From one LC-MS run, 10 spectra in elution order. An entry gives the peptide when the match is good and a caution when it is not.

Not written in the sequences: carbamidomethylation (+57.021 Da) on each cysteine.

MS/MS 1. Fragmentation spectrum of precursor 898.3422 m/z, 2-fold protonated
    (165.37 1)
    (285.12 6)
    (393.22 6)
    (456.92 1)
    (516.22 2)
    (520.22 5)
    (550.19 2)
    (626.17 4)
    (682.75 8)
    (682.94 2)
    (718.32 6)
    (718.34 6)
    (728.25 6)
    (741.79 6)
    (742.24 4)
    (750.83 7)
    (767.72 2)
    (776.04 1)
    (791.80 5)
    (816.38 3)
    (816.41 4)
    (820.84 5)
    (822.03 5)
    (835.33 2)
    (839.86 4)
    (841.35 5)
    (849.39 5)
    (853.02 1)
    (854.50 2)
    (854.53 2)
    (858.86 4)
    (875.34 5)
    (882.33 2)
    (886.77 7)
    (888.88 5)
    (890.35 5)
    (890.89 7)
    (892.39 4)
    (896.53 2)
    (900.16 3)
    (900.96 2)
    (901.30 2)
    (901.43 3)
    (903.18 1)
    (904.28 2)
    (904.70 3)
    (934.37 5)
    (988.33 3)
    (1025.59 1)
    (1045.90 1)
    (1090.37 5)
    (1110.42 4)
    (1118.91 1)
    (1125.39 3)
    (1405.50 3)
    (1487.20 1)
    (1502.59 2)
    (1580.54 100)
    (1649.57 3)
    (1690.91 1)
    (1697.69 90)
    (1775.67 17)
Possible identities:
* SKPPPTY[Phospho]ES[Phospho]EEEDK, 0.80
* SKPPPT[Phospho]Y[Phospho]ESEEEDK, 0.10
Taxon: Homo sapiens
What each peak is, taking the likeliest candidate: 393.22: b4-NH3+ | 520.22: y4+ | 741.79: y12-H3PO4++ | 742.24: y11++ | 1090.37: y8-H3PO4+ | 1405.50: b11+ | 1580.54: y12+ | 1649.57: b13+

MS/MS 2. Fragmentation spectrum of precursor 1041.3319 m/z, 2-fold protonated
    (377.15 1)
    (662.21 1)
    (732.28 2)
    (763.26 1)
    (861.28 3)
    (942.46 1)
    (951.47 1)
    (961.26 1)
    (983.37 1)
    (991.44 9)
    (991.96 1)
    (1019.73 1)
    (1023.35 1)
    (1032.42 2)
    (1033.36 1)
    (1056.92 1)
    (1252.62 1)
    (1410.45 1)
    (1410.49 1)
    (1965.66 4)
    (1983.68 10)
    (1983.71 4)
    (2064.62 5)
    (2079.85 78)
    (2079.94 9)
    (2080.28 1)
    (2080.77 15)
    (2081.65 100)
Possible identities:
* FNDS[Phospho]EGDDTEETEDY[Phospho]R, 0.25
* FNDSEGDDT[Phospho]EETEDY[Phospho]R, 0.25
What each peak is, taking the likeliest candidate: 377.15: b3+ | 662.21: y4+ | 763.26: y5+ | 2081.65: precursor+

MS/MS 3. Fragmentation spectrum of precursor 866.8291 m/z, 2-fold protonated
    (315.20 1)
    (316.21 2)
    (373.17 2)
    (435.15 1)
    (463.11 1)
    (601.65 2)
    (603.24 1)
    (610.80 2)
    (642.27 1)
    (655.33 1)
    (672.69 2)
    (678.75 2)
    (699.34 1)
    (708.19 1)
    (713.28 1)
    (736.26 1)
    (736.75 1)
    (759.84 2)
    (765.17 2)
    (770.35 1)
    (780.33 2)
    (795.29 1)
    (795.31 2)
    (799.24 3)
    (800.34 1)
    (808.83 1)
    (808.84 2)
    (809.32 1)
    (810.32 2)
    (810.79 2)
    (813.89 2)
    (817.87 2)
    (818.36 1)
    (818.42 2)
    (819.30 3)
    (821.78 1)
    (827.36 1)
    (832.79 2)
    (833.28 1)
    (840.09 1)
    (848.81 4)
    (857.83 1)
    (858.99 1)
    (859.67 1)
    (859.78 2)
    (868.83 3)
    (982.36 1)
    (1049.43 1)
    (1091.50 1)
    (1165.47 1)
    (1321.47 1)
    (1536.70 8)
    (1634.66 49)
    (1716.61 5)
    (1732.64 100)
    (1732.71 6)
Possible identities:
* GSGDIS[Phospho]SDSIDHS[Phospho]PAK, 0.45
* GSGDISS[Phospho]DSIDHS[Phospho]PAK, 0.25
* GS[Phospho]GDISSDSIDHS[Phospho]PAK, 0.10
* GSGDIS[Phospho]SDS[Phospho]IDHSPAK, 0.05
Taxon: Homo sapiens
What each peak is, taking the likeliest candidate: 315.20: y3+ | 603.24: y11-H3PO4++ | 799.24: b8+ | 857.83: precursor-H2O++ | 1049.43: y9+ | 1732.64: precursor+

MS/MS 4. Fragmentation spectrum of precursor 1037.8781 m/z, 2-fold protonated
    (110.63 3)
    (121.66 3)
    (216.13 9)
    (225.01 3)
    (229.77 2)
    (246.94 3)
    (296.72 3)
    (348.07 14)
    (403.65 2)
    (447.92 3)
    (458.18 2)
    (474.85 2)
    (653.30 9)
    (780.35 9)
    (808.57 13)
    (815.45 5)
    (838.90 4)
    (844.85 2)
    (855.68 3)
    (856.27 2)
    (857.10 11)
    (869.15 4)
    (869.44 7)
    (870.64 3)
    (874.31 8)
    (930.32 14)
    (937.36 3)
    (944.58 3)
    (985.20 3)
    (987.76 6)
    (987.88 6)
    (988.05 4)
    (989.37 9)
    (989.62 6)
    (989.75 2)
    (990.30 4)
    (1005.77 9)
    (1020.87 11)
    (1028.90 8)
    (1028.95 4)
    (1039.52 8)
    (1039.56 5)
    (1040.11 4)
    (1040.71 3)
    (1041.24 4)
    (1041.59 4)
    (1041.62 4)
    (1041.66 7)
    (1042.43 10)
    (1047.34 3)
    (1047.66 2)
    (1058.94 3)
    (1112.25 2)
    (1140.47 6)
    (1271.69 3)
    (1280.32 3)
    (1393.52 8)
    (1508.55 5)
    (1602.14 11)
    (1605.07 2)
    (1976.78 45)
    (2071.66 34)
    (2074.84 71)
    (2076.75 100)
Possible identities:
* KSPSS[Phospho]DSWTCADTS[Phospho]TER, 0.10
* KSPSS[Phospho]DSWT[Phospho]CADTSTER, 0.05
* KSPSS[Phospho]DSWTCADT[Phospho]STER, 0.05
* KSPSS[Phospho]DSWTCADTST[Phospho]ER, 0.05
What each peak is, taking the likeliest candidate: 216.13: b2+ | 930.32: y15++ | 937.36: b8-H2O+ | 1393.52: y11+ | 1508.55: y12+

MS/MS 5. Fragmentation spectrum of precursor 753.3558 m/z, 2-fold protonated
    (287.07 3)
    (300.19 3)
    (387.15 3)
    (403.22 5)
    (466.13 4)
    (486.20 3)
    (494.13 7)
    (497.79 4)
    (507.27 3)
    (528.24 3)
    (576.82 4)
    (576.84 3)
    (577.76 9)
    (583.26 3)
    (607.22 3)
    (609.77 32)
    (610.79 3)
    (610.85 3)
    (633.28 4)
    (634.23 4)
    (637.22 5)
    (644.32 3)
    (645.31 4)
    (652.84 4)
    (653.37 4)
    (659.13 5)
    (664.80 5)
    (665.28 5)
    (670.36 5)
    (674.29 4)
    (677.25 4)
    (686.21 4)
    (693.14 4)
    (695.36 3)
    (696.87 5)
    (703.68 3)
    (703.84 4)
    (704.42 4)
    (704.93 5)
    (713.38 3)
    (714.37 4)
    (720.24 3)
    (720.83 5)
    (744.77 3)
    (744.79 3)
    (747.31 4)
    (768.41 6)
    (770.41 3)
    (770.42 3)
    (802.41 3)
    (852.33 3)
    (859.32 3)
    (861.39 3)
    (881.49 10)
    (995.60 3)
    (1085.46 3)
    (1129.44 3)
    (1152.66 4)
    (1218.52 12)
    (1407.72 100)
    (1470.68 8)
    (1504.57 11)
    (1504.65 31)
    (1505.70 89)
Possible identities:
* S[Phospho]GEGTLLDLHQQK, 0.90
Taxon: Homo sapiens
What each peak is: 494.13: b5-H2O+ | 497.79: y8++ | 576.82: y10++ | 607.22: b6-H2O+ | 653.37: y5+ | 768.41: y6+ | 881.49: y7+ | 1085.46: b10-H2O+ | 1152.66: y10+ | 1505.70: precursor+

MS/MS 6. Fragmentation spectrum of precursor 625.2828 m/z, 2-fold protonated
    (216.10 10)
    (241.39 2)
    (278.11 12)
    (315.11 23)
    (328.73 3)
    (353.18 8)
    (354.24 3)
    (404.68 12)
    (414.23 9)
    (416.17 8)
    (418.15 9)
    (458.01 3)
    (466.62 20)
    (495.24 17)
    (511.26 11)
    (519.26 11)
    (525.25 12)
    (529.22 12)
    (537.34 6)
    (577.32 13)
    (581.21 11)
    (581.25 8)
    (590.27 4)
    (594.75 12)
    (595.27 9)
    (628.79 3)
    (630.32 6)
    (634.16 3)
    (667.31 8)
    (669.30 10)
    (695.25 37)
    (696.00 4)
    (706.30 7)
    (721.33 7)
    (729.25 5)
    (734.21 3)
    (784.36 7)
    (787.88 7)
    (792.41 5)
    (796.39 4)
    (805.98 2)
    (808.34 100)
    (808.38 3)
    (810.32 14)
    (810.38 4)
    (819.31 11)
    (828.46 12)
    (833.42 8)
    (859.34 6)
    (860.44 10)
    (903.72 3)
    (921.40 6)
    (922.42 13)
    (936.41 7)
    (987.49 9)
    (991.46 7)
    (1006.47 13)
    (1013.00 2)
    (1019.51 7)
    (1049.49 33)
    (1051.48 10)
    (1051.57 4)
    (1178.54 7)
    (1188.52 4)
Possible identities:
* AEAGILNYY[Phospho]R, 0.95
* AEAGILNY[Phospho]YR, 0.05
Taxon: Homo sapiens
What each peak is, taking the likeliest candidate: 404.68: y5++ | 418.15: y2+ | 525.25: y8++ | 581.21: y3+ | 581.25: y9-NH3++ | 695.25: y4+ | 808.34: y5+ | 1049.49: y8+ | 1178.54: y9+

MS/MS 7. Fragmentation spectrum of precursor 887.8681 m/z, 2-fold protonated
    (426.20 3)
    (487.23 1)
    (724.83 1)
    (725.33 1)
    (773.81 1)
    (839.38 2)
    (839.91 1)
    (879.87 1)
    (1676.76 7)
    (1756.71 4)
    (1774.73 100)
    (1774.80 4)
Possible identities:
* DLQS[Phospho]PDFTTGFHSDK, 0.30
* DLQSPDFTTGFHS[Phospho]DK, 0.15
* DLQSPDFTT[Phospho]GFHSDK, 0.05
* DLQSPDFT[Phospho]TGFHSDK, 0.05
What each peak is, taking the likeliest candidate: 426.20: b4-H3PO4+ | 724.83: y13-H3PO4++ | 725.33: y13-H3PO4++ M+1 | 773.81: y13++ | 1774.73: precursor+

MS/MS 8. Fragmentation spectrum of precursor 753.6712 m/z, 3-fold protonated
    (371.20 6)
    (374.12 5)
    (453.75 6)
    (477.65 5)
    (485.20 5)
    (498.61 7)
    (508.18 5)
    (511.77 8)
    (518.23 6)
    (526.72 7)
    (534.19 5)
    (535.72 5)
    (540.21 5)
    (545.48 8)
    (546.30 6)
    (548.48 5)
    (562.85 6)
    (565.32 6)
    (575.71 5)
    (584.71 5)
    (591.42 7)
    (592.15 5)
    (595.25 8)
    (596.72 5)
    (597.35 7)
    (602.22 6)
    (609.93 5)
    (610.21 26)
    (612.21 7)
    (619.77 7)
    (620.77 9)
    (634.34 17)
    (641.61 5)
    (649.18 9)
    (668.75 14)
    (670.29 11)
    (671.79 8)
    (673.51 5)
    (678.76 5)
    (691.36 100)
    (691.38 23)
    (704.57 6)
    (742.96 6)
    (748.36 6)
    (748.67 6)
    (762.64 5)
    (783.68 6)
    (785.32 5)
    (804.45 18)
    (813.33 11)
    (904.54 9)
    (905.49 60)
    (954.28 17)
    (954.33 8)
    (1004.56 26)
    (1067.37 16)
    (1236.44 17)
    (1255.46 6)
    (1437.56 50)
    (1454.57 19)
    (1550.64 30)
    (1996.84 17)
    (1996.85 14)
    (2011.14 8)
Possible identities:
* SSSHDS[Phospho]GTDITSVTLGDTTAVK, 0.25
* SSS[Phospho]HDSGTDITSVTLGDTTAVK, 0.20
* SS[Phospho]SHDSGTDITSVTLGDTTAVK, 0.20
* S[Phospho]SSHDSGTDITSVTLGDTTAVK, 0.15
Taxon: Homo sapiens
What each peak is, taking the likeliest candidate: 477.65: b9++ | 485.20: b10-H3PO4++ | 534.19: b10++ | 535.72: b11-H3PO4++ | 546.30: y11++ | 575.71: b11-H2O++ | 584.71: b11++ | 634.34: y6+ | 668.75: b13-H2O++ | 691.36: y7+ | 804.45: y8+ | 813.33: b16++ | 905.49: y9+ | 954.28: b9+ | 1004.56: y10+ | 1067.37: b10+ | 1437.56: b14-H2O+ | 1550.64: b15-H2O+

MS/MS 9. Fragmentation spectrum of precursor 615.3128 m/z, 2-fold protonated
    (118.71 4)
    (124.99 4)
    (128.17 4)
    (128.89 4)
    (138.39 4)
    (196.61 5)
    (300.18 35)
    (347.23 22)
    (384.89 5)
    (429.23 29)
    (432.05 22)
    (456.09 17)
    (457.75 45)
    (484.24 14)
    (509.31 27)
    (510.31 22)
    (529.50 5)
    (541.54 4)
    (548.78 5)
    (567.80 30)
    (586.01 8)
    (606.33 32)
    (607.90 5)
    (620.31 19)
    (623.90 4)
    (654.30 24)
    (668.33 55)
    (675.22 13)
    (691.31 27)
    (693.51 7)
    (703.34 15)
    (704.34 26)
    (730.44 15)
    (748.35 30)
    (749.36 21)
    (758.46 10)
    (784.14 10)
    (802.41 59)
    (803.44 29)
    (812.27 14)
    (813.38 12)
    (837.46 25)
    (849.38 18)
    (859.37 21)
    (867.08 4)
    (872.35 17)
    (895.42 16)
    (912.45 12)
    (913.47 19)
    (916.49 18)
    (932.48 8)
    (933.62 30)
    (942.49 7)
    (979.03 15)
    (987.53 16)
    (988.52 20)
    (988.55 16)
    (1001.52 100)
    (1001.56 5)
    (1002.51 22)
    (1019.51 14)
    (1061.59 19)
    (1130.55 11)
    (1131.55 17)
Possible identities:
* VEAQVY[Phospho]ILSK, 0.98
Taxon: Homo sapiens
What each peak is: 347.23: y3+ | 703.34: y5+ | 802.41: y6+ | 912.45: y7-H2O+ | 1130.55: y9+

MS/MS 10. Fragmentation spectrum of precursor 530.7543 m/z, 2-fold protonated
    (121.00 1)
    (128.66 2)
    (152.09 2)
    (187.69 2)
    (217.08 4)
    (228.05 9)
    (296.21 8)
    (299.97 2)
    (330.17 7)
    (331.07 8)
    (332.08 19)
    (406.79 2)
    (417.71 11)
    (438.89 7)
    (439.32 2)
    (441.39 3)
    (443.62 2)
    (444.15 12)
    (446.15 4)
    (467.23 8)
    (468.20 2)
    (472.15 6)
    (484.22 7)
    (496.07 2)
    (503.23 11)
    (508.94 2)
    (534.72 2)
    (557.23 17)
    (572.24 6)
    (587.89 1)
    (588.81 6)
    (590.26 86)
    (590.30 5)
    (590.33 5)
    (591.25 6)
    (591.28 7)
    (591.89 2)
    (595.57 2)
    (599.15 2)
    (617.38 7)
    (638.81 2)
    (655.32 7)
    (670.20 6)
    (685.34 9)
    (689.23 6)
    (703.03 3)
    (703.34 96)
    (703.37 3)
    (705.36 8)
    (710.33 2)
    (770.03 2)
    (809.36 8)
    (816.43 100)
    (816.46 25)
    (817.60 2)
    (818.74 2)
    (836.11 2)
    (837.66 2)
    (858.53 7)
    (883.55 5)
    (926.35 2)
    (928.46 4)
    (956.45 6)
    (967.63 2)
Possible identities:
* DELLSY[Phospho]IK, 0.90
Taxon: Homo sapiens
What each peak is: 217.08: a2+ | 330.17: a3+ | 331.07: int SY[Phospho] | 444.15: int LSY[Phospho] | 503.23: y3+ | 557.23: int LLSY[Phospho] | 572.24: y4-H2O+ | 590.26: y4+ | 685.34: y5-H2O+ | 703.34: y5+ | 816.43: y6+

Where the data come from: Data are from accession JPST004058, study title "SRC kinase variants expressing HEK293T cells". The sample was prepared from Homo sapiens. HEK293T cells expressing GFP-fused SRC kinase domain variants were compared with GFP-only control cells. Phosphopeptides were enriched and analysed by phosphoproteomics to study the effects of the variants. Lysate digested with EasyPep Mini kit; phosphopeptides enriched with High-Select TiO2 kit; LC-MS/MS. The sample: strain: HEK293T; material: cell lysate; extract: TiO2 phosphopeptide enrichment. The sample was digested using trypsin.